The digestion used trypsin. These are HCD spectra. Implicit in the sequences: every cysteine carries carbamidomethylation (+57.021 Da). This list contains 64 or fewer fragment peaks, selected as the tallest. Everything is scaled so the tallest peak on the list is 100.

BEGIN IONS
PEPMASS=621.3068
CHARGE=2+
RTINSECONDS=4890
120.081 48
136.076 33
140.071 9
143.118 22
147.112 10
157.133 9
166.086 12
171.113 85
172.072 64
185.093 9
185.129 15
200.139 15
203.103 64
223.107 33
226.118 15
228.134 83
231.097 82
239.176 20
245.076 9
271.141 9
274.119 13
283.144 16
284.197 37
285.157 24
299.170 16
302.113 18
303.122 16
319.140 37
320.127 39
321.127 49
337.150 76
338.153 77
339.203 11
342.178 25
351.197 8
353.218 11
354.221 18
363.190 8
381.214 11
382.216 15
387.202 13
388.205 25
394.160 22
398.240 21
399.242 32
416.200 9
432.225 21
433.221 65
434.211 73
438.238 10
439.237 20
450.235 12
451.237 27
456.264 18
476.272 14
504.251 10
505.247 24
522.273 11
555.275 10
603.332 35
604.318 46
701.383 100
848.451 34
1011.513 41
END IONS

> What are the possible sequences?
TEYFPQLTDK [firm, 99%]

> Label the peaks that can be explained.
* 701.383 = y6
* 231.097 = b2
* 203.103 = a2
* 120.081 = imm F
* 1011.513 = y8
* 848.451 = y7
* 136.076 = imm Y
* 394.160 = b3
* 476.272 = y4
* 339.203 = internal PQL
* 555.275 = internal PQLTD
* 147.112 = y1
* 351.197 = y6^2
* 363.190 = y3